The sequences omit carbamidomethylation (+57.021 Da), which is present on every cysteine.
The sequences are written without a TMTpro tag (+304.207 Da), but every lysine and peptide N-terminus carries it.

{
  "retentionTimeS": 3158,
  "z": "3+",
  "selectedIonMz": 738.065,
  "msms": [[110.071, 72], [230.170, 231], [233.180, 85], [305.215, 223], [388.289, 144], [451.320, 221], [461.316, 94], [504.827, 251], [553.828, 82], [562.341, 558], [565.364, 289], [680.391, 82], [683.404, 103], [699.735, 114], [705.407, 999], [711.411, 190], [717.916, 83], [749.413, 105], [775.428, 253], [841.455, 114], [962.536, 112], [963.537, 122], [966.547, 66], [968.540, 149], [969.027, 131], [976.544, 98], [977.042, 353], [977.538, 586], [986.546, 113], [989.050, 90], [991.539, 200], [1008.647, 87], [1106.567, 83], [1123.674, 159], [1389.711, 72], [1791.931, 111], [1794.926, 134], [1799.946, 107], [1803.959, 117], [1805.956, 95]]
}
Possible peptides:
* RKDDIES[+79.9663]DNK [very high, 99%]
Chemical formula: C72[13C]21H158N19[15N]6O33P
Calculated monoisotopic mass: 2211.1718 Da
Explained intensity: 53%
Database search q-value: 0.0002
Protein: RNA helicase (PF3D7_1231600, Q8I5A4)
Fragment matches: intact tag (305.215), y1 (451.320), b1 (461.316), b3^2+ (504.827), b4-NH3^2+ (553.828), b4^2+ (562.341), y2 (565.364), y3 (680.391), b6^2+ (683.404), p-H3PO4^3+ (705.407), b7-H3PO4^2+ (717.916), y4-H3PO4 (749.413), b8-H3PO4^2+ (775.428), y6-H3PO4 (991.539), b3 (1008.647), y7-H3PO4 (1106.567), b4 (1123.674)

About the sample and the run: The origin of the sample is Plasmodium falciparum 3D7. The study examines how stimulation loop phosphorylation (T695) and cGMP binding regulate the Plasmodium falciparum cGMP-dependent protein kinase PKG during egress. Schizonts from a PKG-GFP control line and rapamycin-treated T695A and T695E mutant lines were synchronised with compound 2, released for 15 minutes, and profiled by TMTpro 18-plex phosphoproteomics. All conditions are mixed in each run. Sample conditions: strain: 3D7; material: schizonts; treatment: compound 2 for 2 h then washout for 15 min; extract: phosphopeptides (SMOAC TiO2 and Fe-NTA), high pH reversed-phase fraction; tmt mix: PKG-GFP control, pkg T695A and pkg T695E lines (rapamycin treated), 3 biological x 2 technical replicates; fraction: 4. The enzyme used for digestion was trypsin. These are HCD spectra acquired on Orbitrap Eclipse.